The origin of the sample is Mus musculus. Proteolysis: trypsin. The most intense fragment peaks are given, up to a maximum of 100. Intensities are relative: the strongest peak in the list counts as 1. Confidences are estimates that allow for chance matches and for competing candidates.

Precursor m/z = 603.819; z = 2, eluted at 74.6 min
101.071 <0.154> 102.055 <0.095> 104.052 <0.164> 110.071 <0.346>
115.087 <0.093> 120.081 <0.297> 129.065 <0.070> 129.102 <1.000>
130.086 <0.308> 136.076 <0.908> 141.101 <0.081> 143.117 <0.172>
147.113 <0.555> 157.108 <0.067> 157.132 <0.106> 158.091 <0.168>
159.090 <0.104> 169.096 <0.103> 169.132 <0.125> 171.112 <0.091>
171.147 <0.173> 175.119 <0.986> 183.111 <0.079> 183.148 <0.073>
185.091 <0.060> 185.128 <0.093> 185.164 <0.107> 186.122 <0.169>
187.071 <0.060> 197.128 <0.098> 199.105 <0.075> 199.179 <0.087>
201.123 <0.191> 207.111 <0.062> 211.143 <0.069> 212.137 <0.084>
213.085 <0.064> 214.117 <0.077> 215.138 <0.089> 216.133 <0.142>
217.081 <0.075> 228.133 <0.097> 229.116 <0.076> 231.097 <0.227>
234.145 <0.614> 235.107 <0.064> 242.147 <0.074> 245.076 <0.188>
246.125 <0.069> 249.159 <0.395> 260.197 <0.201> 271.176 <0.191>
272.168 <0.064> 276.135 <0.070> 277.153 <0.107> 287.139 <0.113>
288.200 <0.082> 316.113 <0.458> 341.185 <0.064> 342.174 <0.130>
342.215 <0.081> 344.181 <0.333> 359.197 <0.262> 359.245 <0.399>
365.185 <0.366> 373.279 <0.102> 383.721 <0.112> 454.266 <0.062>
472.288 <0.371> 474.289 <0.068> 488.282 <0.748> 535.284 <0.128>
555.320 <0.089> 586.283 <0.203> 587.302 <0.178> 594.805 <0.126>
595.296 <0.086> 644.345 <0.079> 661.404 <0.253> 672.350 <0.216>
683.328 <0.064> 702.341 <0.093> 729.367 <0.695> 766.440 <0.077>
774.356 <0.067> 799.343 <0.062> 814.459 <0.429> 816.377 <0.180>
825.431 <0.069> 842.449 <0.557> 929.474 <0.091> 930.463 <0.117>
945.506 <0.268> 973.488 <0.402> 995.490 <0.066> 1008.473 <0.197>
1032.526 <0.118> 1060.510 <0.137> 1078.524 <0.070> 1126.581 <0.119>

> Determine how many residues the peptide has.
Length: 11 residues.

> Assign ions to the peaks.
147.113 is y1 +K; 234.145 is y2 +S; 365.185 is y3 +M; 535.284 is y5 +GI; 287.139 is b5^2+; 672.350 is b6 +V; 729.367 is b7 +G; 842.449 is b8 +I; 973.488 is b9 +M; 1060.510 is b10 +S; 129.102 is y1-H2O; 130.086 is y1-NH3; 216.133 is y2-H2O; 1032.526 is y10-H2O; 825.431 is b8-NH3; 814.459 is a8; 594.805 is precursor-H2O^2+; 595.296 is precursor-NH3^2+; 104.052 is M immonium; 120.081 is F immonium

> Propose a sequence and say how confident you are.
RDFGPVGIMSK (prob. 0.99)

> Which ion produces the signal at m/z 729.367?
m/z: 729.367 | Ion: b7 | Description: the first 7 residues (RDFGPVG), charge 1+

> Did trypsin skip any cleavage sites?
Cleavage did not occur after R1; the total is 1.

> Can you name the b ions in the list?
b5, b6, b7, b8, b9 and b10.

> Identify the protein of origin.
Cytochrome P450 3A11 (Cyp3a11, Q64459), residues 106 to 116.